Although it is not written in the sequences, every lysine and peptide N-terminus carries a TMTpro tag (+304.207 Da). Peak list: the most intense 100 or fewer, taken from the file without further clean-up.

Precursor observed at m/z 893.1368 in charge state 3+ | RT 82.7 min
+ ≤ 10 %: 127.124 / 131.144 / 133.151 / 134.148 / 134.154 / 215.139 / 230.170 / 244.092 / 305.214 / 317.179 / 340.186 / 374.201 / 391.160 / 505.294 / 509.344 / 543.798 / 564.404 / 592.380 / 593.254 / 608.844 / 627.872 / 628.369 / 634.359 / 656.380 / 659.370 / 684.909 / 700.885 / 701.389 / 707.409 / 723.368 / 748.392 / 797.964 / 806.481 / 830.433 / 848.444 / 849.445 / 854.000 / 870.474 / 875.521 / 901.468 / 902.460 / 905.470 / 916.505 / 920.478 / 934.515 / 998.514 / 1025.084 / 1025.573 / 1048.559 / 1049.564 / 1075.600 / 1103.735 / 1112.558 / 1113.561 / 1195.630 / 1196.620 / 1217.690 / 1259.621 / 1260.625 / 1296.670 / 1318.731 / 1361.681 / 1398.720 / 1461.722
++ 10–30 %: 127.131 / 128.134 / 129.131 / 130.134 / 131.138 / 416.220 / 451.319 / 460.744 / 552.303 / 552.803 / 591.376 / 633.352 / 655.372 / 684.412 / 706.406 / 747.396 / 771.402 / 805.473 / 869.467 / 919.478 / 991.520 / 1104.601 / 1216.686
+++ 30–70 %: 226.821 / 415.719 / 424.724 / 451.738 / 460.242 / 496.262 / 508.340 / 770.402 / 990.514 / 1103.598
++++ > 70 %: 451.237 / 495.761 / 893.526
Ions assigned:
* 990.514 = b7
* 508.340 = y2
* 770.402 = y4
* 1103.598 = b8
* 991.520 = b7 iso1
* 706.406 = y4-CH4SO
* 919.478 = b6
* 451.319 = y1
* 633.352 = b3
* 869.467 = y5
* 129.131 = reporter
* 130.134 = reporter
* 1216.686 = b9
* 591.376 = y3-CH4SO
* 1104.601 = b8 iso1
* 655.372 = y3
* 747.396 = b4
* 771.402 = y4 iso1
* 128.134 = reporter
* 127.131 = reporter
* 805.473 = y5-CH4SO
* 131.138 = reporter
* 131.144 = reporter
* 1112.558 = y7
* 920.478 = b6 iso1
* 134.148 = reporter
* 848.444 = b5
* 133.151 = reporter
* 134.154 = reporter
* 1217.690 = b9 iso1
* 127.124 = reporter
* 1048.559 = y7-CH4SO
* 707.409 = y4-CH4SO iso1
* 305.214 = whole tag
* 998.514 = y6
* 1049.564 = y7-CH4SO iso1
* 1259.621 = y8
* 505.294 = b2
* 509.344 = y2 iso1
* 934.515 = y6-CH4SO
* 1461.722 = y10
* 1195.630 = y8-CH4SO
* 870.474 = y5 iso1
* 830.433 = b5-H2O
* 1113.561 = y7 iso1
* 634.359 = b3 iso1
* 656.380 = y3 iso1
* 849.445 = b5 iso1
* 1296.670 = y9-CH4SO
* 391.160 = FNE internal
* 901.468 = b6-H2O
* 1260.625 = y8 iso1
* 902.460 = b6-NH3
* 806.481 = y5-CH4SO iso1
* 1075.600 = a8
* 592.380 = y3-CH4SO iso1
Ranked matches: {"EAQNTAALLTTFNEVDM[Oxidation]GK": "99%"}
Modified residues: oxidation on M17; Formula: C103[13C]14H191N25[15N]4O39S; Calculated monoisotopic mass: 2676.3926 Da; Precursor error: -1.5 ppm; From protein: Dihydrolipoyllysine-residue succinyltransferase component of 2-oxoglutarate dehydrogenase complex (sucB, Q6MJP1); Species: Bdellovibrio bacteriovorus; Observed mass: 2676.389 Da

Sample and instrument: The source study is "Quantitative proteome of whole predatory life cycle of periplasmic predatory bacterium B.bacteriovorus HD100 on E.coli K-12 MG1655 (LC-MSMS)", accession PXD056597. The sample originates from Bdellovibrio bacteriovorus HD100. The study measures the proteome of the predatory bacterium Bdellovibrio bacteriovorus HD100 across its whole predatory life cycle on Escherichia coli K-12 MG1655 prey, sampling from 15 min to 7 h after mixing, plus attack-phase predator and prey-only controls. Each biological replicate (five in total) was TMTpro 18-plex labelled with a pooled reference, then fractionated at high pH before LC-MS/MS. The sample: strain: HD100 and K-12 MG1655; material: cell pellet; genotype: wild type; medium: Ca/HEPES buffer. The peptides come from proteins digested with trypsin. MS/MS acquired on Orbitrap Fusion Lumos.